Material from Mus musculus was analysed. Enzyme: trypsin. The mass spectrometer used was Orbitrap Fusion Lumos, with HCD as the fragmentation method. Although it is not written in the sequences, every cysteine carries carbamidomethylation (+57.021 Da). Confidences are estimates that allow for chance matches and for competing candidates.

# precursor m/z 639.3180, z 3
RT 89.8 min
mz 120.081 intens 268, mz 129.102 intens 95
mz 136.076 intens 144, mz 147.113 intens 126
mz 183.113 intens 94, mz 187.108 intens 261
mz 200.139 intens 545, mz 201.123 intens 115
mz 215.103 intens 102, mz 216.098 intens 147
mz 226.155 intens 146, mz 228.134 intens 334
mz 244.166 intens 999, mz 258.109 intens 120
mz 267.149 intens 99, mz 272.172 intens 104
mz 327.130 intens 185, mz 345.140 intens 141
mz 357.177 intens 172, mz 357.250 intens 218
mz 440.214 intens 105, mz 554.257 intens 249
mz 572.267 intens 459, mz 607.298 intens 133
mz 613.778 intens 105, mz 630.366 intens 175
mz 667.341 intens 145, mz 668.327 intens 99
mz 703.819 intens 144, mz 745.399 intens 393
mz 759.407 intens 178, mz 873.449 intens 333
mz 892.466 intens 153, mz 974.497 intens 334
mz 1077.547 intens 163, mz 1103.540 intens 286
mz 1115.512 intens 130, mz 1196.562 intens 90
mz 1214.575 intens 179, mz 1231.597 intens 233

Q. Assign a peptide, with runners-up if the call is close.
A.
#1 NLENTIQETNECLLPK (prob. 99%)

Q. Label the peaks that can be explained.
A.
- 244.17: y2
- 200.14: a2
- 572.27: b5
- 228.13: b2
- 974.50: y8
- 873.45: y7
- 1103.54: y9
- 554.26: b5-H2O
- 1231.60: y10
- 357.25: y3
- 327.13: int ENT-H2O
- 1214.58: y10-NH3
- 759.41: y6
- 630.37: y5
- 357.18: b3
- 216.10: int NT
- 226.16: y2-H2O
- 667.34: b6-H2O
- 345.14: int ENT
- 607.30: y10-H2O(2+)
- 147.11: y1
- 258.11: int QE
- 668.33: b6-NH3
- 129.10: y1-H2O

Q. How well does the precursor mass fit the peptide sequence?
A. The m/z calculates to 639.3192, so the error is -1.8 ppm.

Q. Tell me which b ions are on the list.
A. b2, b3 and b5.

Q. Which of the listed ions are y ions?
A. y1, y2, y3, y5, y6, y7, y8, y9 and y10.